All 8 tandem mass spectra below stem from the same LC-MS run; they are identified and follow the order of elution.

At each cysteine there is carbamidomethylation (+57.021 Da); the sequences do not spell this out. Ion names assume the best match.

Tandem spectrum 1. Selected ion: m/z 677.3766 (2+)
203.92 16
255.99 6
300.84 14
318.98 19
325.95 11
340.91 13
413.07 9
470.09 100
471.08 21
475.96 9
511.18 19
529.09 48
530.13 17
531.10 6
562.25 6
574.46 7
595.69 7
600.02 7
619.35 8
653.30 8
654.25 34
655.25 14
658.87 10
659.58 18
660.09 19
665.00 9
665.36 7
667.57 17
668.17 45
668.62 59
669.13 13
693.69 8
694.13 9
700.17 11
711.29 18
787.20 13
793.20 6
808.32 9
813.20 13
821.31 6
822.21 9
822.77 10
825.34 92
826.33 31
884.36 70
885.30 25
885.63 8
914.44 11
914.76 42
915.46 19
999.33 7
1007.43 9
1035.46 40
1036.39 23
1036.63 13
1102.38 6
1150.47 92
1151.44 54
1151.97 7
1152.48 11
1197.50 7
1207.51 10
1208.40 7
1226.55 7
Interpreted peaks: y2 at 203.92, b2 at 255.99, y3 at 318.98, b8^2 at 413.07, b4 at 470.09, b4 iso1 at 471.08, y5-H2O at 511.18, y5 at 529.09, y5 iso1 at 530.13, b6 at 654.25, b6 iso1 at 655.25, precursor-H2O^2 at 668.62, y7 at 700.17, b7 at 711.29, b8-NH3 at 808.32, y8 at 813.20, b8 at 825.34, b8 iso1 at 826.33, y9 at 884.36, y9 iso1 at 885.30, y10 at 999.33, a10 at 1007.43, b10 at 1035.46, b10 iso1 at 1036.39, b11 at 1150.47, b11 iso1 at 1151.44, y12 at 1197.50, b12 at 1207.51, b12 iso1 at 1208.40
Sequence: RVVDALGNPIDGK
Probability correct: 0.99
Not ruled out: none found
Modifications: none; Formula: C58H100N18O19; Calculated mass: 1352.7412 Da

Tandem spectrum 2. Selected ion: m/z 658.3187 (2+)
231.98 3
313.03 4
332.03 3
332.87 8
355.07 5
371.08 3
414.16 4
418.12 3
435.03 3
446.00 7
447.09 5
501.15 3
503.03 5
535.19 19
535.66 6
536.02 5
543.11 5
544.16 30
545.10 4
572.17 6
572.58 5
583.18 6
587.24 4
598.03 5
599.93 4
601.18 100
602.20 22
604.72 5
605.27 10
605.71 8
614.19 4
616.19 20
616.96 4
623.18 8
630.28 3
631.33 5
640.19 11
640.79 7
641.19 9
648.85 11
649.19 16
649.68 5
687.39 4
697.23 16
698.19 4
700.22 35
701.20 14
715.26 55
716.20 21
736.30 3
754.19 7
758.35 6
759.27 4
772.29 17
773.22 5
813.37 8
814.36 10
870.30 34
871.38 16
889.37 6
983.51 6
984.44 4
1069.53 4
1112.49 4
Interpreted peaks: y4 at 332.03, b3 at 332.87, a4 at 418.12, b4 at 446.00, y5 at 447.09, b5 at 503.03, y6 at 544.16, y6 iso1 at 545.10, y12^2 at 572.17, y7-H2O at 583.18, y7 at 601.18, y7 iso1 at 602.20, b6 at 616.19, precursor-H2O^2 at 649.19, b7-H2O at 697.23, b7-H2O iso1 at 698.19, y8 at 700.22, y8 iso1 at 701.20, b7 at 715.26, b7 iso1 at 716.20, b8-H2O at 754.19, b8 at 772.29, b8 iso1 at 773.22, y9 at 813.37, y10 at 870.30, y10 iso1 at 871.38, y11 at 983.51, b12 at 1112.49
Sequence: GDCIGLVGPN[Deamidated]GAGK
Probability correct: 0.99
Not ruled out: none found
Modifications: deamidation on N10; Formula: C54H90N16O20S; Calculated mass: 1314.6238 Da

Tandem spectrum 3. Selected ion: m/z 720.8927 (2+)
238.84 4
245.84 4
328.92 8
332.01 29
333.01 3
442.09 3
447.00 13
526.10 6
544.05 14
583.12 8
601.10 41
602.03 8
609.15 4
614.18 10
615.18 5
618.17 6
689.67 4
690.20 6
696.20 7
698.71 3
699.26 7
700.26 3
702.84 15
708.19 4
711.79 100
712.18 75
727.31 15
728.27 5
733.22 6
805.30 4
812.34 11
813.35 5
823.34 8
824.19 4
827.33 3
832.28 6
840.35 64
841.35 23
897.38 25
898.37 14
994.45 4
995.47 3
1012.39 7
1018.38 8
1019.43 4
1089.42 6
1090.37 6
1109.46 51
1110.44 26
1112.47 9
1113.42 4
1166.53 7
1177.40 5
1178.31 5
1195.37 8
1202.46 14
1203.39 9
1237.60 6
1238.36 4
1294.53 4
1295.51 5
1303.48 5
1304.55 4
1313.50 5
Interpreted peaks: b3 at 328.92, y4 at 332.01, b4 at 442.09, y5 at 447.00, y6 at 544.05, y7-H2O at 583.12, y7 at 601.10, y7 iso1 at 602.03, b6 at 614.18, b6 iso1 at 615.18, y8-H2O at 696.20, a7 at 699.26, precursor-H2O^2 at 711.79, b7 at 727.31, b7 iso1 at 728.27, a8 at 812.34, b8-NH3 at 823.34, b8-NH3 iso1 at 824.19, y9 at 827.33, b8 at 840.35, b8 iso1 at 841.35, b9 at 897.38, y10 at 898.37, b10 at 994.45, b10 iso1 at 995.47, b11 at 1109.46, b11 iso1 at 1110.44, y12 at 1112.47, y12 iso1 at 1113.42, b12 at 1166.53, b13 at 1237.60, b14 at 1294.53
Sequence: RGDITALIGPN[Deamidated]GAGK
Probability correct: 0.99
Not ruled out: none found
Modifications: deamidation on N11; Formula: C61H105N19O21; Calculated mass: 1439.7732 Da

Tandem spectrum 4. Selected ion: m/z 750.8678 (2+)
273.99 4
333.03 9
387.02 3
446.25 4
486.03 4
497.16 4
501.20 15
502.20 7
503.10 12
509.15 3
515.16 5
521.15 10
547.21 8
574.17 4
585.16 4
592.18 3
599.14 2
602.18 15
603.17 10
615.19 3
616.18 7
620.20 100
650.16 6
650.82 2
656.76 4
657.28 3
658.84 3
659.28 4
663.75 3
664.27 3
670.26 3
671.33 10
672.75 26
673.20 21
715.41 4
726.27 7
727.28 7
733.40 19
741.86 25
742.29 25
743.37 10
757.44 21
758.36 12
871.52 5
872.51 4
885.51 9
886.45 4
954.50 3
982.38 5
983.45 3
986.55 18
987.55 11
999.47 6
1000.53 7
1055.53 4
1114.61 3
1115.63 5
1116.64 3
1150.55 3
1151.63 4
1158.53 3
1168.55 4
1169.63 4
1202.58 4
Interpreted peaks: y2 at 273.99, b5 at 501.20, y12^2 at 672.75, precursor-H2O^2 at 741.86, b10 at 999.47, y9 at 1000.53, b11 at 1114.61, y10 at 1115.63, y10 iso1 at 1116.64
Sequence: GVNDDQEAGIN[Deamidated]IVR
Probability correct: 0.90
Not ruled out: GVN[Deamidated]DDQEAGINIVR 0.10
Too few site-determining ions to place the modification firmly.
Modifications: deamidation on N11; Formula: C61H101N19O25; Calculated mass: 1499.7216 Da

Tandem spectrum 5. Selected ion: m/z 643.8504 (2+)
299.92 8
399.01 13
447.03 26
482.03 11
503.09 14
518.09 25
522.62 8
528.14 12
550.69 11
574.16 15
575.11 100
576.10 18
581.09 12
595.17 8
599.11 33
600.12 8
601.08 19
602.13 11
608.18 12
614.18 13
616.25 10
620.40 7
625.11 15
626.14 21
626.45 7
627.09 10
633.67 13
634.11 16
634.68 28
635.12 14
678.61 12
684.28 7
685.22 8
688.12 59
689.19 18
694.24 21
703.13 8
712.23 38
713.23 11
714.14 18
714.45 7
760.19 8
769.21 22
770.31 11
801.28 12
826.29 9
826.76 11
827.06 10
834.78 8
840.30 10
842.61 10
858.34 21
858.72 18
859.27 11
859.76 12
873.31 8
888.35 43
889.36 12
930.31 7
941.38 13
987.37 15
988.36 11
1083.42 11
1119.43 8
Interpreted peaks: b3 at 299.92, b4 at 399.01, y5 at 447.03, y6 at 518.09, y12^2 at 550.69, y7 at 575.11, y7 iso1 at 576.10, b6-H2O at 581.09, b6 at 599.11, b6 iso1 at 600.12, precursor-H2O^2 at 634.68, a7 at 684.28, y8 at 688.12, y8 iso1 at 689.19, b7-H2O at 694.24, b7 at 712.23, b7 iso1 at 713.23, b8 at 769.21, b8 iso1 at 770.31, y9 at 801.28, b9 at 840.30, y10 at 888.35, y10 iso1 at 889.36, y11 at 987.37, y11 iso1 at 988.36, b12 at 1083.42
Sequence: GEIVSLIGAN[Deamidated]GAGK
Probability correct: 0.90
Not ruled out: none found
Modifications: deamidation on N10; Formula: C55H95N15O20; Calculated mass: 1285.6878 Da

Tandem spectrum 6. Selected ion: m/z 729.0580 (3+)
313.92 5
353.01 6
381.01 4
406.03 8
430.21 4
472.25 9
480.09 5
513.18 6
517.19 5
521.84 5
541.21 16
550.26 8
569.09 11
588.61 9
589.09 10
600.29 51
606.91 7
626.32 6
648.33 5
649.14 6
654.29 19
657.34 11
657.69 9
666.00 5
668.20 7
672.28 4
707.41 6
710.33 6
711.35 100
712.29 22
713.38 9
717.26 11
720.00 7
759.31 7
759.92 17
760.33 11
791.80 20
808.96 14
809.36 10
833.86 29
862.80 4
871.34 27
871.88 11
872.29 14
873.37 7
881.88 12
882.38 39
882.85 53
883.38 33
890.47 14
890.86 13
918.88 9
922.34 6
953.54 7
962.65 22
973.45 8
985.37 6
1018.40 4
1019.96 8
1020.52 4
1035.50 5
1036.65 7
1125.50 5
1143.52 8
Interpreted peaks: y4 at 406.03, b8^2 at 472.25, b9^2 at 521.84, b10^2 at 550.26, y5 at 569.09, b11^2 at 606.91, b12^2 at 657.34, y7-H2O at 707.41, b15^2 at 808.96, b16^2 at 890.47, y18-H2O^2 at 962.65, y9 at 973.45, b19^2 at 1019.96, y11 at 1143.52
Sequence: RSTILPQFVGLTFGVYN[Deamidated]GSK
Probability correct: 0.90
Not ruled out: none found
Modifications: deamidation on N17; Formula: C101H157N25O29; Calculated mass: 2184.1579 Da

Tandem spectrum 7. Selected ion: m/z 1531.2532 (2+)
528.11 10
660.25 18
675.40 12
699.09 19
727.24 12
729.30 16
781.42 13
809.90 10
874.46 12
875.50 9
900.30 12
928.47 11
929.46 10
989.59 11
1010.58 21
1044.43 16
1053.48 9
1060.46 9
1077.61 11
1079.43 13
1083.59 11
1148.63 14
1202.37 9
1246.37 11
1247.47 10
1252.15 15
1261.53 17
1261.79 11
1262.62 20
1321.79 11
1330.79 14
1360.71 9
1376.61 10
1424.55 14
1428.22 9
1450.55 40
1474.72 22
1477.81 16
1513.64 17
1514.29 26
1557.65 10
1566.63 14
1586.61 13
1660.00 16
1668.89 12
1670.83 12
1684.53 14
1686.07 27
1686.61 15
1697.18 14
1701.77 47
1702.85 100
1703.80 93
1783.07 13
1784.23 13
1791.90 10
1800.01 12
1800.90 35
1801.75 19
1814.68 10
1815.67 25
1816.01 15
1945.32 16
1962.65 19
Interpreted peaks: y6 at 660.25, y8 at 874.46, a9 at 900.30, b9 at 928.47, y9 at 989.59, y10 at 1060.46, b11-NH3 at 1083.59, y13 at 1261.53, b13 at 1360.71, b15 at 1586.61, b16-NH3 at 1670.83, y17 at 1701.77, b17 at 1800.90, b17 iso1 at 1801.75, y18 at 1814.68
Sequence: ASEDALEVIN[Deamidated]GFLPETLGGSADLTPSNNTK
Probability correct: 0.85
Not ruled out: none found
Modifications: deamidation on N10; Formula: C131H209N33O51; Calculated mass: 3060.4775 Da

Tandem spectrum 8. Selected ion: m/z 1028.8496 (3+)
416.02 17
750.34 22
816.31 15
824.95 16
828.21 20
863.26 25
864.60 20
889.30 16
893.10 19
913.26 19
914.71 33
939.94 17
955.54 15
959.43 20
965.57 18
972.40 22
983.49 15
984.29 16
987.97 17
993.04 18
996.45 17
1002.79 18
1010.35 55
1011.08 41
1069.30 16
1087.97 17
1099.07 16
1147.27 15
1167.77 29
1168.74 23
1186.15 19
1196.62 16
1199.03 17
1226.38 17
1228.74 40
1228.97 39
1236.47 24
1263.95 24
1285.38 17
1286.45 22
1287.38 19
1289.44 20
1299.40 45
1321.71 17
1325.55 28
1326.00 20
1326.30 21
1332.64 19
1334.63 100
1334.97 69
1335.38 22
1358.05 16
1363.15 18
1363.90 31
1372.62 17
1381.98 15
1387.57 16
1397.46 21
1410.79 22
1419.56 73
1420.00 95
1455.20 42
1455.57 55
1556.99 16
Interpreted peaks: y4 at 416.02, y8 at 816.31, b17^2 at 893.10, y10-NH3 at 983.49, b21^2 at 1099.07, b23^2 at 1199.03, y24^2 at 1226.38, b24^2 at 1263.95, b25^2 at 1299.40, b26^2 at 1334.63, b27^2 at 1363.15, y14-H2O or b28-H2O^2 at 1410.79, b28^2 at 1420.00, b29^2 at 1455.57
Sequence: TVFVADTAVHDMPTAVELADIAEEAAGLAR as its M+1 isotope
Probability correct: 0.90
Not ruled out: none found
Modifications: none; Formula: C134H215N35O46S; Calculated mass: 3082.5281 Da

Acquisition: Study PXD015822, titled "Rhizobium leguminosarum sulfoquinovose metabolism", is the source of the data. The sample was taken from Rhizobium cf. leguminosarum. The protease here was trypsin. Spectra from LTQ Orbitrap Elite, fragmentation method CID. Low-resolution MS/MS; allow 0.5 m/z on fragment masses.